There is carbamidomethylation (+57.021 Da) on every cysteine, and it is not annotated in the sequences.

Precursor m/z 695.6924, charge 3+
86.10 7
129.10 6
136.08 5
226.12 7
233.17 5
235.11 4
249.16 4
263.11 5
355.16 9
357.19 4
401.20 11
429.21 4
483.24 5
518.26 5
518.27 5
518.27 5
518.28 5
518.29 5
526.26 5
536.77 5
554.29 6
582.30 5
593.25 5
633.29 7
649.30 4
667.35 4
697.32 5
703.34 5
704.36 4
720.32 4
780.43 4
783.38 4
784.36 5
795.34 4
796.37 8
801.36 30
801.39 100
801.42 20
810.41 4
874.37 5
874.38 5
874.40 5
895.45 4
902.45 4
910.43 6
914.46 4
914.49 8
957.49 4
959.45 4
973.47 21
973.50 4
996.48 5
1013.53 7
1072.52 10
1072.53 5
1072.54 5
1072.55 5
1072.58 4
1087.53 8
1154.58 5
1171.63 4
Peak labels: 801.39: y7 | 973.47: b9 | 401.20: y7++ | 355.16: int PQE | 1013.53: y9 | 633.29: y5 | 86.10: imm(L/I) | 784.36: y7-NH3 | 1154.58: b11-NH3 | 518.27: y4 | 874.40: b8 | 1072.53: b10 | 136.08: imm(Y) | 783.38: y7-H2O | 914.46: y8 | 249.16: a2
Rank 1: IYDPQEGAVVVLPADSQQR
Conf.: fairly confident
Modifications: none | Molecular formula: C91H145N25O31 | Explained intensity: 44% | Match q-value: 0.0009

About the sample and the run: The sample under study is from Homo sapiens. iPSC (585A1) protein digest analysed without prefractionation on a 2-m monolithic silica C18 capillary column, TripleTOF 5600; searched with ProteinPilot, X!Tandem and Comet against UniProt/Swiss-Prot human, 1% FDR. The sample: strain: 585A1 induced pluripotent stem cell line; material: cells. The digestion used trypsin. The instrument in this experiment was TripleTOF 5600.